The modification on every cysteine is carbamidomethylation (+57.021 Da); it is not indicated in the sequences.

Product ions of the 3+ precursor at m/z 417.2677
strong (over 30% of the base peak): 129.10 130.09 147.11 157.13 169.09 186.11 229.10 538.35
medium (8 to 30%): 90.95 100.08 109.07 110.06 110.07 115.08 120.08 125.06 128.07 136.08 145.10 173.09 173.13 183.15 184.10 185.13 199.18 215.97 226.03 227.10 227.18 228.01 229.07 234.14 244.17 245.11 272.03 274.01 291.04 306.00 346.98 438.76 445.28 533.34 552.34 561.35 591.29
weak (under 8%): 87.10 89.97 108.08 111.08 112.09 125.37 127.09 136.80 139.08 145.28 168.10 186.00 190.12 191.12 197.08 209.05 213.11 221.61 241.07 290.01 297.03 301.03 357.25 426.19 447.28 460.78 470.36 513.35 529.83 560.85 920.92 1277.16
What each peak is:
y1+: 147.11
y3+: 357.25
y4+: 513.35
y9++: 533.34
b2+: 185.13
b8++: 447.28
b10++: 552.34
y1-H2O+: 129.10
y1-NH3+: 130.09
b4-NH3++: 191.12
b8-NH3++: 438.76
a2+: 157.13
immonium R-NH3: 112.09
Potential peptides: {"AIRGPNKRPLK": "90%"}
PTMs: none
Calculated mass: 1248.7779 Da
Intensity explained: 22%
Bond coverage: 4 of 10
Organism: Nitrospira moscoviensis
Observed mass: 1248.781 Da

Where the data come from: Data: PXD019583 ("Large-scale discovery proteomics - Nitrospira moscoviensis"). The analysed material came from Nitrospira moscoviensis. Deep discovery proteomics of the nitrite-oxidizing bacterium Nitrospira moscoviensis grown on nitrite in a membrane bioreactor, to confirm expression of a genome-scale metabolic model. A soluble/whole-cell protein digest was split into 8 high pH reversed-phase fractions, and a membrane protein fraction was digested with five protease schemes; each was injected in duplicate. Conditions of this sample: strain: M-1; genome: NZ_CP011801.1; material: cells; medium: NOB mineral salts medium with nitrite; setting: membrane bioreactor, steady state; extract: membrane protein fraction (DDM solubilised). Cleavage enzyme: trypsin. Acquisition was done on Q Exactive.